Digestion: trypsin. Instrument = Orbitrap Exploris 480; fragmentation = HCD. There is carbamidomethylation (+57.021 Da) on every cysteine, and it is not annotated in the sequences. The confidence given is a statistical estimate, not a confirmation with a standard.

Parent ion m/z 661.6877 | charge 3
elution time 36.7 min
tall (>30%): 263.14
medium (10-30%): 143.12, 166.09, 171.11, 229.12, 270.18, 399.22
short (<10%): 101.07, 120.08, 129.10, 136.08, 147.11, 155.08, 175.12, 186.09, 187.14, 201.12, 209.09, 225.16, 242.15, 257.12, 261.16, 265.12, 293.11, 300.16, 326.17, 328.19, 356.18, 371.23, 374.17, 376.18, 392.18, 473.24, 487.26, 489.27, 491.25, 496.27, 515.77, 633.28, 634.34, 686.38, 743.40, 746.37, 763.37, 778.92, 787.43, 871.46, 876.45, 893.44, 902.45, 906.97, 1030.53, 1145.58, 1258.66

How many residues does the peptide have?
It has 20 residues.

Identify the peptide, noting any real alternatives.
AVAGQANLLDKDGQIIDGGK
Conf.: 99%

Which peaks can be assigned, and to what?
m/z 101.07: immonium Q
m/z 129.10: y1-H2O
m/z 143.12: a2
m/z 147.11: y1
m/z 171.11: b2
m/z 242.15: b3
m/z 257.12: internal AGQ
m/z 261.16: y3
m/z 376.18: y4
m/z 399.22: internal IIDG
m/z 489.27: y5
m/z 686.38: y13 2+
m/z 743.40: y14 2+
m/z 778.92: y15 2+
m/z 787.43: y8
m/z 871.46: y17 2+
m/z 902.45: y9
m/z 906.97: y18 2+
m/z 1145.58: y11
m/z 1258.66: y12

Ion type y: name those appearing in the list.
y1, y3, y4, y5, y8, y9, y11, y12, y13, y14, y15, y17 and y18.

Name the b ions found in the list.
b2 and b3.